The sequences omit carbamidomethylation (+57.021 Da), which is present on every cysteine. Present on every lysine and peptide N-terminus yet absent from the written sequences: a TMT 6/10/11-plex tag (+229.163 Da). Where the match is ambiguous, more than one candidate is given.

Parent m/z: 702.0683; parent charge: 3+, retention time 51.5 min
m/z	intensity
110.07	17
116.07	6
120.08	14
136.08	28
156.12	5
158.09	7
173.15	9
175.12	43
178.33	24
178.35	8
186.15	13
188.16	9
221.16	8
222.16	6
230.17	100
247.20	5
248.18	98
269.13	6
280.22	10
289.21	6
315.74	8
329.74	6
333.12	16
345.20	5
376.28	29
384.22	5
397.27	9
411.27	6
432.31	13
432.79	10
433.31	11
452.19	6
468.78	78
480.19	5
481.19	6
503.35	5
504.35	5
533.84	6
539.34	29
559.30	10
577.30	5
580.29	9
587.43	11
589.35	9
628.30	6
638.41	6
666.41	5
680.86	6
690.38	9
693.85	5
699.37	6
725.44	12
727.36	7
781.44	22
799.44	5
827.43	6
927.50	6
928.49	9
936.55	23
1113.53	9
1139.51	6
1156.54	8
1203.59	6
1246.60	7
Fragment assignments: {"376.28": "y1", "539.34": "y2", "638.41": "y3", "725.44": "y4", "927.50": "y6", "587.43": "b1", "329.74": "b2^2", "411.27": "b3^2", "936.55": "b4", "468.78": "b4^2", "589.35": "b6^2", "690.38": "b8^2", "136.08": "Imm-Y", "230.17": "whole tag"}
Peptide: KAYDLQSDSVYK
Certainty: 99%
PTMs: only the fixed ones
Molecular formula: C87[13C]12H157N18[15N]3O28
Calculated monoisotopic mass: 2103.1821 Da
Share of listed intensity explained: 39%
Backbone bonds with an ion: 9 of 11
Protein: Nebulin (NEB, P20929)
Protein's organism: Homo sapiens
Order not shown by the fragments: L5-Q6, S7-D8

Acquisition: Sampled organism(s): Homo sapiens. Sample details: material: lower extremity artery. Peptides were generated by digestion with trypsin. Spectra were recorded on TripleTOF 5600 using HCD fragmentation.